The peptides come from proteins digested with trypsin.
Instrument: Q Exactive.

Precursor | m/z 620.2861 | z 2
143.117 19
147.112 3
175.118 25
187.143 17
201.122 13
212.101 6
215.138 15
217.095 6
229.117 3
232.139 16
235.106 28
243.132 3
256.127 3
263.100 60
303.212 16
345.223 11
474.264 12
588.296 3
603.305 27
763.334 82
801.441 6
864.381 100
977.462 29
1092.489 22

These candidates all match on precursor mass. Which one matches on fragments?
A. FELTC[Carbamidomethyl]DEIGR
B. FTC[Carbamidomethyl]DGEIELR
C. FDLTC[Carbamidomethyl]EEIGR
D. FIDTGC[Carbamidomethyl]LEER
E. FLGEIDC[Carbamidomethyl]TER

FDLTC[Carbamidomethyl]EEIGR, option C. b and y ions that find a matching peak: 5 for A, 2 for B, 10 for C, 4 for D and 2 for E.

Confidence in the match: 0.99
Peak annotations:
* 864.38 = y7
* 763.33 = y6
* 263.10 = b2
* 977.46 = y8
* 235.11 = a2
* 603.31 = y5
* 175.12 = y1
* 1092.49 = y9
* 187.14 = int LT-CO
* 232.14 = y2
* 215.14 = int LT
* 201.12 = int DL-CO
* 474.26 = y4
* 345.22 = y3
* 243.13 = int EI
* 229.12 = int DL